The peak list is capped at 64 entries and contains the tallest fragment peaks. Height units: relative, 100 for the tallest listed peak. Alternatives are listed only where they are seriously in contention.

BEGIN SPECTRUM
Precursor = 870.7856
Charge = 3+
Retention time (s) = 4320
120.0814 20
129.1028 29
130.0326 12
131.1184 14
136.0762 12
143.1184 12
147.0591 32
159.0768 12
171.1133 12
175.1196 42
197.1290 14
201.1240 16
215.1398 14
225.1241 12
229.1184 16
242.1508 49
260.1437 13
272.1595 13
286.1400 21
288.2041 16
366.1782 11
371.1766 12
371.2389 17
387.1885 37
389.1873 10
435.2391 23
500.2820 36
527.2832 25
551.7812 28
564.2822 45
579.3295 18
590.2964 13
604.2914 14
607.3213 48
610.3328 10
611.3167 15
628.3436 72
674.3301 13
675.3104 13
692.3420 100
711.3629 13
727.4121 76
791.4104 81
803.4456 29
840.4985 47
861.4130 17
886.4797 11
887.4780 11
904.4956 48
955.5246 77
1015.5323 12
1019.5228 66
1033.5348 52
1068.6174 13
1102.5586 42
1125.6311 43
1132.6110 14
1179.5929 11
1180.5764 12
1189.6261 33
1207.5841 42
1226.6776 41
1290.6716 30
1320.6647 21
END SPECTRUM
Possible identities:
#1 LQVEHPVTEC[+71.0371]ITGLDLVQEM[+15.9949]IR	0.90
From protein: Propionyl-CoA carboxylase alpha chain, mitochondrial (PCCA, P05165); Observed mass: 2609.335 Da
Peak identities: int GL-CO 143.1184, int TG 159.0768, int GL 171.1133, y1 175.1196, int PV 197.1290, int VT 201.1240, int IT 215.1398, b2-NH3 225.1241, int VE 229.1184, b2 242.1508, int ITG 272.1595, int GLD 286.1400, y2 288.2041, int VEH 366.1782, int C[+71.0371]IT-H2O 371.1766, y3-CH4SO 371.2389, int TGLD 387.1885, int C[+71.0371]IT 389.1873, y3 435.2391, y4-CH4SO 500.2820, y4 564.2822, a5 579.3295, b5-NH3 590.2964, b10^2 604.2914, b5 607.3213, y5-CH4SO 628.3436, y5-H2O 674.3301, y5-NH3 675.3104, y5 692.3420, b12^2 711.3629, y6-CH4SO 727.4121, y6 791.4104, b7 803.4456, y7-CH4SO 840.4985, b8-H2O 886.4797, b8-H2O+i 887.4780, b8 904.4956, y8-CH4SO 955.5246, b9-H2O 1015.5323, y8 1019.5228, b9 1033.5348, y10-CH4SO 1125.6311, y9 1132.6110, a10 1179.5929, y10 1189.6261, b10 1207.5841, y11-CH4SO 1226.6776, y11 1290.6716, b11 1320.6647

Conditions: The material is from Homo sapiens. Protein digestion was performed with trypsin. Recorded with HCD fragmentation (instrument: Q Exactive HF).